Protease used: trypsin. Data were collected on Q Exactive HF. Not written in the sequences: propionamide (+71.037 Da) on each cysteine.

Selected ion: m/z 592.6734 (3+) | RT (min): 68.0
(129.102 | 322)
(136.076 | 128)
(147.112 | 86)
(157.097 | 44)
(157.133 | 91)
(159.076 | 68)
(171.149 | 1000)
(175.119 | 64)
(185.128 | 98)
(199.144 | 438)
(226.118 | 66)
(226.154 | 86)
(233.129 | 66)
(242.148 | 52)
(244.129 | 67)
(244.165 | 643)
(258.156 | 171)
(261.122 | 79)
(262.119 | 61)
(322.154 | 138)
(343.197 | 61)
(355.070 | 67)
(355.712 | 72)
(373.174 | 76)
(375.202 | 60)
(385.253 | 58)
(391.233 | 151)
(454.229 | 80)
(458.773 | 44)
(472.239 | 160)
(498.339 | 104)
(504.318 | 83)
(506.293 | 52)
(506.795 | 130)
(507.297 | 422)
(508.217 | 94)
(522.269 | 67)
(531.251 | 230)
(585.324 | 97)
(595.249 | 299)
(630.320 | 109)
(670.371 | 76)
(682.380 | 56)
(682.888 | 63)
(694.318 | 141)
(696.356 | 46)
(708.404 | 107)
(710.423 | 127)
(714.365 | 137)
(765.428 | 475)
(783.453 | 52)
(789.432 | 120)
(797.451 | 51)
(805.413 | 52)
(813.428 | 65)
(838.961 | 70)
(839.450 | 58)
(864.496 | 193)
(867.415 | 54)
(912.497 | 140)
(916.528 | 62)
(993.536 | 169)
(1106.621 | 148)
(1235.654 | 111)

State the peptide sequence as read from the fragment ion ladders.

From precursor m/z 592.6734 and charge 3+, the neutral mass comes to 1774.998 Da.

y ions: C-terminus first, starting mass water plus a proton (19.018):
y1 147.112: +128.094 = K
y2 244.165: +97.053 = P
y3 391.233: +147.068 = F
y4 504.318: +113.085 = L/I
y6 708.404: +204.086 = tentatively F + G, order unknown
y7 765.428: +57.024 = G
y8 864.496: +99.068 = V
y9 993.536: +129.040 = E
y10 1106.621: +113.085 = L/I
y11 1235.654: +129.033 = E
Last y ion to MH+: 540.35 = a gap that this step does not resolve

b ladder from the N-terminus, baseline proton = 1.007:
b2 199.144: +198.137 = a mass that would fit V + V
b 670.371: +471.227 = a gap that this step does not resolve
b 783.453: +113.082 = L/I
b 912.497: +129.044 = E

Given the precursor mass, the b ion at 199.144 and the y ion at 1235.654 break bonds that are 342.21 apart: a gap that this step does not resolve

Sequence with mass gaps: <gap 198.137><gap 342.21>ELEVG<gap 204.086>LFPK. L stands for leucine or isoleucine, which have the same mass.

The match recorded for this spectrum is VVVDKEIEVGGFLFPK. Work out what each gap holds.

198.137: VV, 198.137 by calculation
342.21: VDK, 342.190 by calculation
204.086: GF, 204.090 by calculation
The peptide's calculated mass is 1774.987 Da.

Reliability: probable
Marked peaks: y1 at 147.112, y2 at 244.165, y3 at 391.233, y4 at 504.318, y6 at 708.404, y7 at 765.428, y8 at 864.496, y9 at 993.536, y10 at 1106.621, y11 at 1235.654, y12++ at 682.380, y14++ at 789.432, y15++ at 838.961, b2 at 199.144, b6 at 670.371, b7 at 783.453, b8 at 912.497, b9++ at 506.293, y1-H2O at 129.102, y2-H2O at 226.154, a2 at 171.149, internal VG at 157.097, internal DK at 244.129, internal GGF at 262.119, internal VDK at 343.197, internal GGFL at 375.202, internal VDKE at 472.239, y12++ isotope at 682.888